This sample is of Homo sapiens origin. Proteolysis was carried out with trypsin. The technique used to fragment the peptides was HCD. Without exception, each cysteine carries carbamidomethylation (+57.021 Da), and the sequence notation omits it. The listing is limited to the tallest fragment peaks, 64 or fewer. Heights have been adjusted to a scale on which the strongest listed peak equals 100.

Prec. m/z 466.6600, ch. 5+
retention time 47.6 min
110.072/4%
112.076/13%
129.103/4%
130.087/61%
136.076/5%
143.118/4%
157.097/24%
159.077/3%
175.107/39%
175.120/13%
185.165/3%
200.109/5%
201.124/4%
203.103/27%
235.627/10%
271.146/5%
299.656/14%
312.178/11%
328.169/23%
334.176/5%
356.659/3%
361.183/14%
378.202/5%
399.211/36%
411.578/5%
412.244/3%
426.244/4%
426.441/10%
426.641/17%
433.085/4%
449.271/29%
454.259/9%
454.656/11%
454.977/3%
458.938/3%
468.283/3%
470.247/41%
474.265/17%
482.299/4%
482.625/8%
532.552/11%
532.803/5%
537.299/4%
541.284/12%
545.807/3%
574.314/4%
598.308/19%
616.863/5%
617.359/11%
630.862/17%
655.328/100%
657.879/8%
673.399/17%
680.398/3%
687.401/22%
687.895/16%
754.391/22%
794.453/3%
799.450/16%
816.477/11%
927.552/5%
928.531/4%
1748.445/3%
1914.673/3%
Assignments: 175.12 y1; 312.18 y2; 399.21 y3; 200.11 y3++; 470.25 y4; 235.63 y4++; 541.28 y5; 271.15 y5++; 598.31 y6; 299.66 y6++; 655.33 y7; 328.17 y7++; 754.39 y8; 426.24 y20^5; 203.10 b2; 175.11 a2; 129.10 internal VG-CO; 157.10 internal VG; 159.08 internal AS; 334.18 internal YGL; 110.07 Imm-H; 136.08 Imm-Y; 426.44 y20^5 13C; 426.64 y20^5 13C2
Call: TTPGFRLVEKYGLLVGGAASHR (strong)
Modified residues: none
Calculated mass: 2328.2702 Da
Error: -2.8 ppm
Share of listed intensity explained: 55%
Cleavages seen: 9 of 21
Species: Homo sapiens
Observed mass: 2328.264 Da
Residues the ladder does not order: P3-L14